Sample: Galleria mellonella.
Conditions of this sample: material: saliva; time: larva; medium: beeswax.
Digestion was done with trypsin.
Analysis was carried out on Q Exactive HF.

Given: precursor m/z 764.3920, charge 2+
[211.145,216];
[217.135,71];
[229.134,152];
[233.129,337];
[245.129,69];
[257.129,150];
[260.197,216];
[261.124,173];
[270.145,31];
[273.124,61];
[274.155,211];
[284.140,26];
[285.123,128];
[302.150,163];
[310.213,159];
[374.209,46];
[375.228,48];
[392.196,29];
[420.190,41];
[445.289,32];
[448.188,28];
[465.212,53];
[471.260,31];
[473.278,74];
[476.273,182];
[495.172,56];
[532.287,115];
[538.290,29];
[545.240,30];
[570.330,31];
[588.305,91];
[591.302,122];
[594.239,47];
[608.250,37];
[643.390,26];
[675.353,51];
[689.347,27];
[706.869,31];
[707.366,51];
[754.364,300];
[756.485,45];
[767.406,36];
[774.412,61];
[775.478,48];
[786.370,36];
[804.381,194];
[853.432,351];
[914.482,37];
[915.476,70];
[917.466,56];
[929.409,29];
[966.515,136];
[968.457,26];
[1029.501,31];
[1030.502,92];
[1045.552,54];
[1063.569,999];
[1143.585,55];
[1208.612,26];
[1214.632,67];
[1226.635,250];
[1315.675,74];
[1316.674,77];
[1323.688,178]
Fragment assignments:
211.145 internal PI
233.129 internal PY-CO
260.197 y2
261.124 internal PY
274.155 a2
284.140 b2-H2O
302.150 b2
310.213 internal PIV
374.209 internal YPI
375.228 y3
465.212 b3
471.260 internal PYPI
473.278 internal YPIV
476.273 y4
495.172 internal YDTD
532.287 y9^2+
570.330 internal PYPIV
588.305 internal PIVYD
591.302 y5
675.353 b5
754.364 y6
774.412 b6
853.432 y7
966.515 y8
1045.552 y9-H2O
1063.569 y9
1208.612 y10-H2O
1226.635 y10
1323.688 y11
Possible identities: {"[Carbamidomethyl]-FPYPIVYDTDLK": 0.80}
Observed mass: 1526.769 Da